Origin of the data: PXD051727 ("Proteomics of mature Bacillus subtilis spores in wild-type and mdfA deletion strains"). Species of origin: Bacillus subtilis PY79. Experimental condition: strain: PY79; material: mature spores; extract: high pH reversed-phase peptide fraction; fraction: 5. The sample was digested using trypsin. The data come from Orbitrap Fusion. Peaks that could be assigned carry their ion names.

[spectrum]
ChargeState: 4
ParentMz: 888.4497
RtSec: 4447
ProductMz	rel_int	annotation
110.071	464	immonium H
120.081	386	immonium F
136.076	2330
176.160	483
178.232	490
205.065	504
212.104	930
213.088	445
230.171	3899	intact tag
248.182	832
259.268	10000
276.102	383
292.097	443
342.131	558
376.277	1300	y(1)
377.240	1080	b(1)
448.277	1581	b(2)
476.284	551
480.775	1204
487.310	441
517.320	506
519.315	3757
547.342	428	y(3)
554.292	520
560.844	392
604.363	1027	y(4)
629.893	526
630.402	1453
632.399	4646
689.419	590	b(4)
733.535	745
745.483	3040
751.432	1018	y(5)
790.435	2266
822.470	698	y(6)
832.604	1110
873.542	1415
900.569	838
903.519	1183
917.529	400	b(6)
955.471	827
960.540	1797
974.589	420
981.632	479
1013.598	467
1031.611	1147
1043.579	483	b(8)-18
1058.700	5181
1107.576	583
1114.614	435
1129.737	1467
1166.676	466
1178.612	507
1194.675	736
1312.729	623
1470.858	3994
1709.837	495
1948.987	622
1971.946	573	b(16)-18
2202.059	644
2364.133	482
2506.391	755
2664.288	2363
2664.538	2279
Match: [TMT6plex]-FALQIDSGM[Oxidation]THVNDQSVNDSPNIAFGGNK[TMT6plex] [90%]
PTMs: a TMT 6/10/11-plex tag on the N-terminus, oxidation on M9 and a TMT 6/10/11-plex tag on K29
Elemental formula: C147[13C]8H242N40[15N]2O51S
Theoretical neutral mass: 3549.7564 Da
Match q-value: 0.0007
Observed mass: 3549.770 Da
Residues whose order the peaks leave open: L3-Q4, I5-D6, S7-I23, G27-N28